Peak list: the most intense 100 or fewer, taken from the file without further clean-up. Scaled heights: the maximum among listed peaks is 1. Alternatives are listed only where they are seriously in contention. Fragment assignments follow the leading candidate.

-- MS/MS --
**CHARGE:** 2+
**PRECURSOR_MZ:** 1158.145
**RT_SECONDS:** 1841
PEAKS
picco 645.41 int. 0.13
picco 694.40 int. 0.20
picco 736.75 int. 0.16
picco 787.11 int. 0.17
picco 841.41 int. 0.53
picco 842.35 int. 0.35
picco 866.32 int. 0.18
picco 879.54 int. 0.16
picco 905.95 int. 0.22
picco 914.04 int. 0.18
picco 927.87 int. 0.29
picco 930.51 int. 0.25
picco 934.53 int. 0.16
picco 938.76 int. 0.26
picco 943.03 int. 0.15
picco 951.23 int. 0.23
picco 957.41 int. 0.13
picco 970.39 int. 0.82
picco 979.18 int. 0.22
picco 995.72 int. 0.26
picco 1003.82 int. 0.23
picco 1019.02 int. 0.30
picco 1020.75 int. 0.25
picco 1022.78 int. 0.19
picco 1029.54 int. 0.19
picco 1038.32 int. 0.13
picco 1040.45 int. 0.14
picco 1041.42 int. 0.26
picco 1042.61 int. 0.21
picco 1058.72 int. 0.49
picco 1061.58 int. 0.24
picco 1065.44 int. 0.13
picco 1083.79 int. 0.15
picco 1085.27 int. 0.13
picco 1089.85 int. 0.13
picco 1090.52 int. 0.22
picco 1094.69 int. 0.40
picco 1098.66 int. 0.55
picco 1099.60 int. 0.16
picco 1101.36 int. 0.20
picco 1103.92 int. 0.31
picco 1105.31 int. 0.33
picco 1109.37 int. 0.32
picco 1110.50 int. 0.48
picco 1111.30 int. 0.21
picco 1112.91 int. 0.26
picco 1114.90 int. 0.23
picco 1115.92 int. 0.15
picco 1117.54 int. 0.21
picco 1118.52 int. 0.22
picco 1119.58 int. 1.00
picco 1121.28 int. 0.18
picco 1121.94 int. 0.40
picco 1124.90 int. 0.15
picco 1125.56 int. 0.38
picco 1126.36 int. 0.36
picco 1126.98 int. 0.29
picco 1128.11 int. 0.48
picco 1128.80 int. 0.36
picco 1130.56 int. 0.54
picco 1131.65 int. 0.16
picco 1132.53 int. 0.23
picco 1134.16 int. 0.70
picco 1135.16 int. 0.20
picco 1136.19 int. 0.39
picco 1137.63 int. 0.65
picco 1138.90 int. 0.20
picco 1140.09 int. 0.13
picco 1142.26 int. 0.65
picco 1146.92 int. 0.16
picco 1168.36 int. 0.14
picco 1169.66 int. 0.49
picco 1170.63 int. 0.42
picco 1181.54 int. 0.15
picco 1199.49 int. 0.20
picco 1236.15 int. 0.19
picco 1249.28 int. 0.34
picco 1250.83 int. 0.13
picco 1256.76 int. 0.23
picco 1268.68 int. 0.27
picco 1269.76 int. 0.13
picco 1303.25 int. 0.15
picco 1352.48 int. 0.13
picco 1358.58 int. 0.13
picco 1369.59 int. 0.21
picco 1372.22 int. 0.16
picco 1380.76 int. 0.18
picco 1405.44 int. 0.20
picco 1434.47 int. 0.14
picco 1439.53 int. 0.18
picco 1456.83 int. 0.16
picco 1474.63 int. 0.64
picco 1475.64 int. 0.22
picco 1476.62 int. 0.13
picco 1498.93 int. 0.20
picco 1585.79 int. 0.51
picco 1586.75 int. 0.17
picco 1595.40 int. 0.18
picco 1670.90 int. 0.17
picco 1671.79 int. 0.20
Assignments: 645.41 y6, 841.41 y8 +PV, 970.39 y9 +E, 1098.66 y10 +K, 1169.66 y11 +A, 1268.68 y12 +V, 1369.59 y13 +T, 1498.93 y14 +E, 1585.79 y15 +S, 1474.63 b14, 1670.90 b16 +PV, 1029.54 b10-H2O, 1199.49 b12-H2O, 842.35 y8 M+1, 1099.60 y10 M+1, 1170.63 y11 M+1, 1269.76 y12 M+1, 1475.64 b14 M+1, 1586.75 y15 M+1, 1671.79 b16 M+1
ID: VVSETTLSETVAKEPVAQIVSK
ID confidence: very strong, 99%
Also possible: none in contention
Chemical formula: C101H175N25O36; Backbone bonds with an ion: 9 of 21; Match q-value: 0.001; Order taken from the database: V1-L7, P15-V16, A17-K22

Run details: Sample species: Eubacterium limosum. Proteins were subjected to digestion with trypsin. What were the spectra measured on? Orbitrap Fusion. Fragment tolerance: 0.5 m/z.